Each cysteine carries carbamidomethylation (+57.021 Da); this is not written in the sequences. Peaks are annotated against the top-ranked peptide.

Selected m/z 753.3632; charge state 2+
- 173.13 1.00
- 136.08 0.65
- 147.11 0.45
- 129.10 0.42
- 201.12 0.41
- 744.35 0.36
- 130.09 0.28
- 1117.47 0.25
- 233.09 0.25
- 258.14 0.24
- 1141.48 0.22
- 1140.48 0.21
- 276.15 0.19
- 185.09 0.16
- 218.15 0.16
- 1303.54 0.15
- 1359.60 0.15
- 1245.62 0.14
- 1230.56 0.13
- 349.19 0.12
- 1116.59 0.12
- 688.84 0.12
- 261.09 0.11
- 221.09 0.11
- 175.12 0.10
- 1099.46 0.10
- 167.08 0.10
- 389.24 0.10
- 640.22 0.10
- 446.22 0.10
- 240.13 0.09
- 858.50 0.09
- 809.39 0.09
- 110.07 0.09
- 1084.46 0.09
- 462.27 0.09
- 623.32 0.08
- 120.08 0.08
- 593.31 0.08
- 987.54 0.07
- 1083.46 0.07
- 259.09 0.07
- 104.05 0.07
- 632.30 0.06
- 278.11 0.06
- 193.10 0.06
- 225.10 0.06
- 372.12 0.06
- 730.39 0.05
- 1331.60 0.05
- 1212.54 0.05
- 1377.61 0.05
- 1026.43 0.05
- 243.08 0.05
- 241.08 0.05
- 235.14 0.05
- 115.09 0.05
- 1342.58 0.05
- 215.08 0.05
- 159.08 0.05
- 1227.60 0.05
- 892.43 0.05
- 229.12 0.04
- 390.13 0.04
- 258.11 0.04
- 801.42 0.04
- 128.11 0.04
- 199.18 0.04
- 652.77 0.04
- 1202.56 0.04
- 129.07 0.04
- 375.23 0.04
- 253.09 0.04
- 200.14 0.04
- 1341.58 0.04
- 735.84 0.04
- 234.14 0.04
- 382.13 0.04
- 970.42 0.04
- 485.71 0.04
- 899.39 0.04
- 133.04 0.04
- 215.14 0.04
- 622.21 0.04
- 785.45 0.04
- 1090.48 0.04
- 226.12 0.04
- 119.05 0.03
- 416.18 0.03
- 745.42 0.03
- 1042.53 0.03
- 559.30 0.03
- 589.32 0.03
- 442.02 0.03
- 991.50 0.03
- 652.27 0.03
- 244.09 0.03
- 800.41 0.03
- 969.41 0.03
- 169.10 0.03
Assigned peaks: y1 +K = 147.11; y2 +E = 276.15; y3 +I = 389.24; y5 +AE = 589.32; y6 +R = 745.42; y7 +L = 858.50; y8 +E = 987.54; y9 +E = 1116.59; y10 +E = 1245.62; y10^2 = 623.32; y11^2 +M = 688.84; b2 +EM = 261.09; b3 +E = 390.13; b9 = 1117.47; b10 +I = 1230.56; b11 +E = 1359.60; y1-H2O = 129.10; y1-NH3 = 130.09; y2-H2O = 258.14; b2-H2O = 243.08; b3-H2O = 372.12; b7-H2O = 899.39; b8-H2O = 970.42; b8-H2O^2 = 485.71; b9-H2O = 1099.46; b10-H2O = 1212.54; b11-NH3 = 1342.58; a2 = 233.09; a10 = 1202.56; a11 = 1331.60; precursor-H2O^2 = 744.35; imm(M) = 104.05
Rank 1: EMEEELRAEIEK (confidence 99%)
PTMs: none | Molecular formula: C62H104N16O25S | Monoisotopic mass: 1504.7079 Da | Mass error: +2.6 ppm | Explained intensity: 41% | Organism: Sparus aurata | Observed mass: 1504.712 Da | Residues whose order the peaks leave open: A8-E9
Probable co-eluting peptide: TVYGGGCSEMLMAK, charge 2, m/z 752.33; its peaks: b2 = 201.12; y2 = 218.15; y3 = 349.19; y4 = 462.27; y5 = 593.31; y7 = 809.39; y8 = 969.41; y9 = 1026.43; y10 = 1083.46; y11 = 1140.48; y12 = 1303.54

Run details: In terms of species, the sample is from Sparus aurata. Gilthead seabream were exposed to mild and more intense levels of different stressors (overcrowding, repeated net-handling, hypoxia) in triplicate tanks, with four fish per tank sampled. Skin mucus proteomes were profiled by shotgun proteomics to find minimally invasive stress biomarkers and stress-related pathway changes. Recorded for this sample: material: skin mucus; treatment: hypoxia. Enzymatic digestion was performed using trypsin. The instrument was Q Exactive.